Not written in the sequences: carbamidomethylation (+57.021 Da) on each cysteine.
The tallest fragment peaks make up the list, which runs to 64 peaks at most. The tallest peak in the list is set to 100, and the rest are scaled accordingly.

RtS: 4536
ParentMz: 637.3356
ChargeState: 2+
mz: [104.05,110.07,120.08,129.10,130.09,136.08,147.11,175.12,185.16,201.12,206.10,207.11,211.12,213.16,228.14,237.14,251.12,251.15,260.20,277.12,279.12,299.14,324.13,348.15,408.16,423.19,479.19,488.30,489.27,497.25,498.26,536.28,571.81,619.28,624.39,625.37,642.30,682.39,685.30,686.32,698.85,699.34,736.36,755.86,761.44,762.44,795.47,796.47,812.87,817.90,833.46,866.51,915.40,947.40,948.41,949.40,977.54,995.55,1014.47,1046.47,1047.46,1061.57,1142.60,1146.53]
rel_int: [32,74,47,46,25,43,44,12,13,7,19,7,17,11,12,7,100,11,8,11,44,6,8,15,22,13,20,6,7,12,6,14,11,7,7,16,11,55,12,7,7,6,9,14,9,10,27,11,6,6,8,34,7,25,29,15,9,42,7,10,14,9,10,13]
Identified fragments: immonium M (104.05), immonium H (110.07), immonium F (120.08), y1-H2O (129.10), y1-NH3 (130.09), y1 (147.11), int VL-CO (185.16), int VL (213.16), a2 (251.12), y2 (260.20), int FE (277.12), b2 (279.12), int GHE (324.13), int FEA (348.15), b3 (408.16), int GHEV (423.19), b4 (479.19), y4 (488.30), y9-H2O^2 (489.27), y10^2 (571.81), y5 (625.37), y6 (682.39), y7 (795.47), y8 (866.51), b8 (915.40), y9-H2O (977.54), y9 (995.55), b9 (1014.47), y10 (1142.60)
Proposed sequence: MFEAIGHEVLK [very strong, 99%]
Modified residues: none
Chemical formula: C58H92N14O16S
Monoisotopic mass: 1272.6536 Da
Mass error: +2.4 ppm
Explained intensity: 65%
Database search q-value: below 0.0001
Organism: Bacillus atrophaeus
Measured neutral mass: 1272.657 Da
Order taken from the database: none
Probably mixed in: ARPGDMGFDVVHLNLHK (3+, m/z 636.00): b2 (228.14), b5 (497.25), b7 (685.30), y6 (761.44), b9 (947.40), b10 (1046.47)

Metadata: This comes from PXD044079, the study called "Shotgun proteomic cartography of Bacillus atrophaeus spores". The sample originates from Bacillus atrophaeus ATCC 9372. Conditions of this sample: strain: ATCC 9372; material: spores; extract: SDS-PAGE single band, trypsin digest. Proteins were cut into peptides with trypsin. The mass spectrometer was Q Exactive HF.